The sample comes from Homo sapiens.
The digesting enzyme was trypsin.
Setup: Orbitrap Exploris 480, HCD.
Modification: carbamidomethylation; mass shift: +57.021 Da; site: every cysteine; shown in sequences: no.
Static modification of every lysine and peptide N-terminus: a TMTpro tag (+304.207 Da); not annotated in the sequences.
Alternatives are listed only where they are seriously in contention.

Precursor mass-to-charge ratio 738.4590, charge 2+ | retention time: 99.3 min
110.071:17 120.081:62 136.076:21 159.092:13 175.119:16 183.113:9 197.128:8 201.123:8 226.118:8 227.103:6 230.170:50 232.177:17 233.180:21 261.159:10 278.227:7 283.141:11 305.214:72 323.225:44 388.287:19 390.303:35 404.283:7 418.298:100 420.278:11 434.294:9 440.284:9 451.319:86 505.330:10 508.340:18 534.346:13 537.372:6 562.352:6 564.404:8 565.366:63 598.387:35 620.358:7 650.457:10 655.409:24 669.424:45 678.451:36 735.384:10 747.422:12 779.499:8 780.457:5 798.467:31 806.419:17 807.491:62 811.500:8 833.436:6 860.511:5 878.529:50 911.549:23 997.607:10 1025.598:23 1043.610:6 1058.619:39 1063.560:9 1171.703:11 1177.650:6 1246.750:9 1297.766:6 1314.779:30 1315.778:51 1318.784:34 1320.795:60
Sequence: LFLEAFK
Certainty: very strong
Close rivals: nothing close
Chemical formula: C60[13C]14H116N10[15N]4O16
Calculated monoisotopic mass: 1474.9045 Da
Intensity explained: 55%
Backbone bonds with an ion: 6 of 6
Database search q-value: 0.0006
Source protein: IgG receptor FcRn large subunit p51 (FCGRT, P55899)
Location: 97-103
Species: Homo sapiens
Order taken from the database: none
Assignments:
immonium F: 120.081
int. FL: 261.159
tag ion: 305.214
a1: 390.303
b1: 418.298
y1-NH3: 434.294
y1: 451.319
a2: 537.372
b2: 565.366
y2: 598.387
a3: 650.457
y3: 669.424
b3: 678.451
a4: 779.499
y4-H2O: 780.457
y4: 798.467
b4: 807.491
b5-H2O: 860.511
b5: 878.529
y5: 911.549
a6: 997.607
b6: 1025.598
y6: 1058.619